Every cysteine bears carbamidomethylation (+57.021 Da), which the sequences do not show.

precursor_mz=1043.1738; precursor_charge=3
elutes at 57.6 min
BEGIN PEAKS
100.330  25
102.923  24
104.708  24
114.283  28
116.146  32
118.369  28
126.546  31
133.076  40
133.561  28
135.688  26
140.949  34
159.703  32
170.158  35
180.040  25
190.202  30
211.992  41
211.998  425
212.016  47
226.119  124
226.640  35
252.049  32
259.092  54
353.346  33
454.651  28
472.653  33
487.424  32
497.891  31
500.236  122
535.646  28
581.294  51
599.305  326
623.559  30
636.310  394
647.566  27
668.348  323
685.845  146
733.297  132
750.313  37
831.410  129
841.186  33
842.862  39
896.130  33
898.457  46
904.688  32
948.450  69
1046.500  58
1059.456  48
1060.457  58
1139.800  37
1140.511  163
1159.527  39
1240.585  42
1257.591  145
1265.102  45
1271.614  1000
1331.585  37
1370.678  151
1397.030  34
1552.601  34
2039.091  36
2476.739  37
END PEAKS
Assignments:
668.348 → y7
831.410 → y8 +Y
1046.500 → y10 +NT
1271.614 → y12 +PQ
636.310 → y12²⁺
1370.678 → y13 +V
685.845 → y13²⁺
898.457 → y17²⁺
259.092 → b2 +EE
500.236 → b4 +LQ
599.305 → b5 +V
1331.585 → b11
581.294 → b5-H2O
226.119 → int(PQ)
733.297 → int(PEFQAC)
Assignment: EELQVPEFQACPQTVVPQNTYPAGGNPR selected as M+1
Conf.: 85%
Other candidates: anything else [15%]
Modified residues: only the fixed ones; Molecular formula: C136H208N38O45S; Explained intensity: 58%; Protein: Zinc finger protein 496 (ZNF496, Q96IT1); Organism: Homo sapiens; Order taken from the database: L3-Q4, P6-C11, P12-V15, P17-Q18, N19-T20, P22-R28

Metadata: Species of origin: Homo sapiens. Sample conditions: strain: U2OS; material: cells; method: Q Exactive HF; fraction: F4. The digestion used trypsin. Fragmented using HCD.